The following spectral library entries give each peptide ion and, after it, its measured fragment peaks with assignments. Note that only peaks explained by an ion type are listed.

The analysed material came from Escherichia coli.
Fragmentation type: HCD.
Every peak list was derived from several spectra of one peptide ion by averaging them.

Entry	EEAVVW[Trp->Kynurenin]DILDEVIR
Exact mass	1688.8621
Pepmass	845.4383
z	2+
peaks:
143.118|13[internal AV-CO] 171.113|12[internal AV] 171.150|4[internal VV-CO] 175.120|24[y1+] 199.145|5[internal VV] 201.088|6[internal EA] 231.098|11[a2+] 241.082|14[b2-H2O+]
259.093|29[b2+] 270.182|4[internal AVV] 288.204|8[y2+] 290.151|5[internal VW[Trp->Kynurenin]] 300.156|8[internal EAV] 312.120|41[b3-H2O+] 330.130|72[b3+] 358.165|6[internal LDE]
387.272|7[y3+] 401.204|18[a4+] 411.185|28[b4-H2O+] 429.198|42[b4+] 516.316|23[y4+] 528.266|8[b5+] 631.341|21[y5+] 744.427|31[y6+]
857.511|32[y7+] 972.536|51[y8+] 1145.588|17[y9-NH3+] 1162.612|100[y9+] 1261.681|94[y10+] 1360.744|14[y11+] 1431.782|8[y12+]
Match probability: 99%

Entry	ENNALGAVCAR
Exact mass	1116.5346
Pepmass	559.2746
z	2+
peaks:
84.045|14[immonium E-H2O] 86.097|79[immonium L/I] 87.056|8[immonium N] 102.055|13[a1+] 157.134|10[internal AL-CO] 158.093|14[y1-NH3+] 175.119|31[y1+] 185.129|7[internal AL]
216.098|9[a2+] 226.083|22[b2-H2O+] 228.134|5[internal GAV] 229.094|5[internal NN] 244.093|26[b2+] 332.139|6[y3-NH3+] 340.125|46[b3-H2O+] 341.109|9[b3-NH3+]
349.165|8[y3+] 358.139|24[b3+] 411.162|15[b4-H2O+] 429.175|5[b4+] 448.234|11[y4+] 519.271|12[y5+] 576.293|100[y6+] 689.377|52[y7+]
760.415|17[y8+] 874.459|25[y9+]
Match probability: 99%

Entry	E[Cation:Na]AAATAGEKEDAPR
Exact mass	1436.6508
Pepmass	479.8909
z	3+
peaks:
102.055|78[immonium E] 112.087|13[immonium R-NH3] 175.119|100[y1+] 272.171|51[y2+] 343.208|77[y3+] 426.199|22[b9++] 458.237|39[y4+] 473.883|38[p-H2O+++]
569.266|12[y5-H2O+] 587.274|34[y5+] 715.369|13[y6+] 901.429|30[y8+] 972.469|11[y9+]
Match probability: 99%